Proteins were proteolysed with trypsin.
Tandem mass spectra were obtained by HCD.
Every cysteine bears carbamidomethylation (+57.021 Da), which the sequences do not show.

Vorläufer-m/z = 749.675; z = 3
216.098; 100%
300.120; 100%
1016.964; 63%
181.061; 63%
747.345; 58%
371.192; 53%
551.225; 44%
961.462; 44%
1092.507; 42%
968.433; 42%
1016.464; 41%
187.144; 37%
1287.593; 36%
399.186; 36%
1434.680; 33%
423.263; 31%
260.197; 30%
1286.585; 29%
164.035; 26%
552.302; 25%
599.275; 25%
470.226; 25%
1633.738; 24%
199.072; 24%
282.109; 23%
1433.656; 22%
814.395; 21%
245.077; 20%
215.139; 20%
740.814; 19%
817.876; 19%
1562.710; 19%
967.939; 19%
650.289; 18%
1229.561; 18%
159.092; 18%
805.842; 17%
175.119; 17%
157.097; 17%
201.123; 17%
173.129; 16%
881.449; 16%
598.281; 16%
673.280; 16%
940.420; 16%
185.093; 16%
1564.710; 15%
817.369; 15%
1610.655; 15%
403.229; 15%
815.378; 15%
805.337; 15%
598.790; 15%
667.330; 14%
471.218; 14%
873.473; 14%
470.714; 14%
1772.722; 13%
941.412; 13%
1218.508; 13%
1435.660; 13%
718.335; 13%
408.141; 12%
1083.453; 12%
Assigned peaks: 260.197 -> y2 | 423.263 -> y3 | 552.302 -> y4 | 667.330 -> y5 | 814.395 -> y6 | 961.462 -> y7 | 1092.507 -> y8 | 1229.561 -> y9 | 1286.585 -> y10 | 1433.656 -> y11 | 1562.710 -> y12 | 1633.738 -> y13 | 817.369 -> y13++ | 967.939 -> y16++ | 1016.464 -> y17++ | 216.098 -> b2 | 399.186 -> y6-NH3++ | 199.072 -> b2-NH3 | 282.109 -> int(PSD-H2O) | 300.120 -> int(PSD) | 408.141 -> int(DEY) | 470.226 -> int(PSDVA) | 817.876 -> y13++ 13C | 968.433 -> y16++ 13C | 1016.964 -> y17++ 13C | 1287.593 -> y10 13C
Peptide matches:
1. SQPSDVAEFGHMFFDEYLK | high, 99%
Modifications: none
Intensity explained: 52%
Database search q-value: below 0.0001
Neutral mass: 2246.003 Da
Order not fixed by the main ion series: S1-Q2, S4-V6, L18-K19